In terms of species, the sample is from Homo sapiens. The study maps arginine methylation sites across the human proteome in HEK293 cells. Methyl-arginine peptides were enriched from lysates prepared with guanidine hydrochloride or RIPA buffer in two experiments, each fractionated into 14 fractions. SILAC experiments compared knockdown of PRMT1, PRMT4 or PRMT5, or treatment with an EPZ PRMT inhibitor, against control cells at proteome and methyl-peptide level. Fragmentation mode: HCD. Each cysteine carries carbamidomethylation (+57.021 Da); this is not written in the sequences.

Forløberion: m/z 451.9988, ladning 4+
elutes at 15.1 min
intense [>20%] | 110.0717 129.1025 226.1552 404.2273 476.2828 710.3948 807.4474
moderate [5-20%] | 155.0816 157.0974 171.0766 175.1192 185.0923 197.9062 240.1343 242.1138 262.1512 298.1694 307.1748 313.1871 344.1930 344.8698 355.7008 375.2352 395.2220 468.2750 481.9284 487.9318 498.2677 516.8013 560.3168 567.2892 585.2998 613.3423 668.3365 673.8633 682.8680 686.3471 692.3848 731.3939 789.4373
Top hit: KQSPGSTSPKPPHTLSR
P(correct): 99%
Modifications: none
Monoisotopic mass: 1803.9591 Da
Precursor mass error: +3.8 ppm
Share of listed intensity explained: 83%
Cleavages seen: 14 of 16
Peak annotations: 110.0717 imm. H | 155.0816 int PG | 157.0974 int SP-CO | 175.1192 y1 | 185.0923 int SP | 226.1552 int PK | 240.1343 b2-NH3 | 242.1138 int SPG | 262.1512 y2 | 298.1694 y5-H2O^2 | 307.1748 y5^2 | 313.1871 int SPK | 344.1930 b3 | 344.8698 y9^3 | 355.7008 y6^2 | 375.2352 y3 | 395.2220 y7-H2O^2 | 404.2273 y7^2 | 468.2750 y8^2 | 476.2828 y4 | 487.9318 y14^3 | 498.2677 b5 | 516.8013 y9^2 | 560.3168 y10^2 | 567.2892 b6-H2O | 585.2998 b6 | 613.3423 y5 | 668.3365 b7-H2O | 673.8633 y13-H2O^2 | 682.8680 y13^2 | 686.3471 b7 | 692.3848 y6-H2O | 710.3948 y6 | 731.3939 y14^2 | 789.4373 y7-H2O | 807.4474 y7